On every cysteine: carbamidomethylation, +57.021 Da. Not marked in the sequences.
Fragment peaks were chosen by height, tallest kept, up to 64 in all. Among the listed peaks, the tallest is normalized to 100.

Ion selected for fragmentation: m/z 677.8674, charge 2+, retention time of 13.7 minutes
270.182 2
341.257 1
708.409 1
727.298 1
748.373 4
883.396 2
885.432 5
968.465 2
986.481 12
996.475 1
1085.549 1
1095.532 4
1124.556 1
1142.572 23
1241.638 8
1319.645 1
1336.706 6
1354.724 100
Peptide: LVGVTHTEEELK, 0.99
Molecular formula: C59H99N15O21
Theoretical neutral mass: 1353.7140 Da
Share of listed intensity explained: 93%
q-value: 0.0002
Precursor neutral mass: 1353.720 Da
Order not shown by the fragments: L11-K12
Identified fragments:
270.182 2 b3
341.257 1 ?
708.409 1 b7
727.298 1 ?
748.373 4 y6
883.396 2 ?
885.432 5 y7
968.465 2 y8-H2O
986.481 12 y8
996.475 1 ?
1085.549 1 y9
1095.532 4 b10
1124.556 1 y10-H2O
1142.572 23 y10
1241.638 8 y11
1319.645 1 ?
1336.706 6 ?
1354.724 100 parent

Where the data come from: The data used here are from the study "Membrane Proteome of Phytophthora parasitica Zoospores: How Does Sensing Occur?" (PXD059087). Taxon: Phytophthora nicotianae. Experimental condition: material: zoospore flagella membrane fraction; time: zoospore stage; medium: V8 liquid medium, then 2% water agar for 7 days, zoospores released in water; extract: membrane-enriched (Mem-PER), SDS-PAGE gel band in-gel tryptic digest. The peptides result from digestion with trypsin. Spectrometer: timsTOF Pro.